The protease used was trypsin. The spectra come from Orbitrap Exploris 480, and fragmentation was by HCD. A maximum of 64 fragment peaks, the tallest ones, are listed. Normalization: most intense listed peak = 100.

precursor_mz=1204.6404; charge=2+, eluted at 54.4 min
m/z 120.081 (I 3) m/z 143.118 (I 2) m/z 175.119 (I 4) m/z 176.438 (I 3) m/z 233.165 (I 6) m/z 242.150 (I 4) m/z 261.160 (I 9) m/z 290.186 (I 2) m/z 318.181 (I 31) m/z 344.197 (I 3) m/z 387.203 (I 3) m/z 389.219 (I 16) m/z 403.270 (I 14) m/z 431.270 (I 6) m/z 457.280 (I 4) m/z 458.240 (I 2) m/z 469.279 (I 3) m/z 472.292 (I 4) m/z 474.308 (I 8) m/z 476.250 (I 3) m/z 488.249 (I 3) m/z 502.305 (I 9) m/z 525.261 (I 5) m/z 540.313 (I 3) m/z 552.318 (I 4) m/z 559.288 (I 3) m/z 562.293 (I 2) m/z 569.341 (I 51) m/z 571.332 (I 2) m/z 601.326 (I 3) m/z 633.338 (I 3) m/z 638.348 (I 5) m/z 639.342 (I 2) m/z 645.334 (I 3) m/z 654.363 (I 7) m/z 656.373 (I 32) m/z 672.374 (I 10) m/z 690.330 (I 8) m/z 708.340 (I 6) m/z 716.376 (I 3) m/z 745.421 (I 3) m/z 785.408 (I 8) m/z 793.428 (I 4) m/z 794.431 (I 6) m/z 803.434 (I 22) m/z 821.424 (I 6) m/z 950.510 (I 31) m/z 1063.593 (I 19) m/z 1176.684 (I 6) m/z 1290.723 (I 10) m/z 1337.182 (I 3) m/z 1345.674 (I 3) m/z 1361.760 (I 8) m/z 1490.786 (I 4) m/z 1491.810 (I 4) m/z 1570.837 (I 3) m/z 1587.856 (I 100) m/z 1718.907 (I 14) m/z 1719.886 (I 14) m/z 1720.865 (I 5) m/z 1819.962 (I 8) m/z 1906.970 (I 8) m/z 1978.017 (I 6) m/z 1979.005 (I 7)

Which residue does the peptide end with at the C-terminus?
Arginine, i.e. R.

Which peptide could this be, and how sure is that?
LFGIASTMPEANIIFFSPPSIR - 99%

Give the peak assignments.
y1 at 175.119; y4 at 472.292; y5 at 569.341; y6 at 656.373; y7 at 803.434; y8 at 950.510; y9 at 1063.593; y10 at 1176.684; y11 at 1290.723; y12 at 1361.760; y13 at 1490.786; y14 at 1587.856; y14^2 at 794.431; y15 at 1718.907; y16 at 1819.962; y17 at 1906.970; y18 at 1978.017; b2 at 261.160; b3 at 318.181; b4 at 431.270; b5 at 502.305; b8 at 821.424; b13 at 1345.674; y5-NH3 at 552.318; y6-NH3 at 639.342; y14-NH3 at 1570.837; b6-H2O at 571.332; b7-H2O at 672.374; a2 at 233.165; a3 at 290.186; a4 at 403.270; a5 at 474.308; a8 at 793.428; int(GIA) at 242.150; int(FGIA) at 389.219; int(PEANII) at 638.348; imm(F) at 120.081; y18 13C at 1979.005

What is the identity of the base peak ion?
At m/z 1587.856 the ion is y14, which denotes the last 14 residues (PEANIIFFSPPSIR), charge 1+.